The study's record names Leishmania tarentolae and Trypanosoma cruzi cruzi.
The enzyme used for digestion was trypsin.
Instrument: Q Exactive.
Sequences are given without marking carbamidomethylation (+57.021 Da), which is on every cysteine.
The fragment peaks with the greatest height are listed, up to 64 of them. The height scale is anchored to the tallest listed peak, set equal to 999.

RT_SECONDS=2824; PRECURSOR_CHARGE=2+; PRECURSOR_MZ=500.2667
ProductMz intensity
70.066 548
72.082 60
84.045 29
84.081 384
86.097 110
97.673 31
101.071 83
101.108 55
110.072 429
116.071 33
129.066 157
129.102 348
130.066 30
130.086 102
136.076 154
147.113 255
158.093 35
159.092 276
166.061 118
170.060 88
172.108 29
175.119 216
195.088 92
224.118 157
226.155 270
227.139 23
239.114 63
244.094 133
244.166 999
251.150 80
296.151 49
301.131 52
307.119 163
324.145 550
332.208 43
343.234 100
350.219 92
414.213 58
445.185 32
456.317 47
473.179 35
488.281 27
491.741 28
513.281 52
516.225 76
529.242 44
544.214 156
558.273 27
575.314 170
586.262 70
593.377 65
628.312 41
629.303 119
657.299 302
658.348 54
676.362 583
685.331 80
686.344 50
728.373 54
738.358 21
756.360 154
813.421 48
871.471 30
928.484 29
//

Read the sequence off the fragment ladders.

The precursor ion (m/z 500.2667, charge 2+) has a neutral mass of 998.519 Da.

y ladder (C-terminus first), start = water + proton (19.018):
y1 147.113: +128.095 = K
y2 244.166: +97.053 = P
y3 343.234: +99.068 = V
y4 456.317: +113.083 = L/I
y5 593.377: +137.060 = H
y7 871.471: +278.094 = a mass that would fit D + Y, or F + M, or M + M(+15.99)
y8 928.484: +57.013 = G
Remaining mass between the last y ion and MH+: 71.04 = A

With a proton (1.007) as the starting point, the b ladder from the N-terminus reads:
b 129.066: +128.059 = a mass that would fit Q, or A + G
b 244.094: +115.028 = D
b 544.214: +300.120 = a mass that would fit H + Y, or N + W
b 657.299: +113.085 = L/I
b 756.360: +99.061 = V
(MH+ - H2O) less the final b ion: 225.16 = a mass that would fit K + P

Between the cleavages of b 244.094 and y 593.377, by the precursor mass: 163.06 = Y

AGDYHLVPK is the matched peptide, and its calculated mass is 998.519 Da. The masses do not tell L from I, so that choice is not read from the ladders.

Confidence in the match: very strong
Matched peaks:
147.113	y1
244.166	y2
343.234	y3
456.317	y4
593.377	y5
871.471	y7
928.484	y8
129.066	b2
244.094	b3
544.214	b5
657.299	b6
756.360	b7
129.102	y1-H2O
130.086	y1-NH3
226.155	y2-H2O
227.139	y2-NH3
738.358	b7-H2O
101.071	a2
629.303	a6
728.373	a7
251.150	HL internal
301.131	YH internal
350.219	HLV internal
414.213	YHL internal
473.179	GDYH internal
513.281	YHLV internal
529.242	DYHL internal
70.066	Imm-P
72.082	Imm-V
84.081	Imm-K-NH3
86.097	Imm-L/I
101.108	Imm-K
110.072	Imm-H
136.076	Imm-Y
Likely also present: WHTSALER (2+), giving y1 175.119, b2 324.145, y4 488.281, y5 575.314, y6 676.362, y7 813.421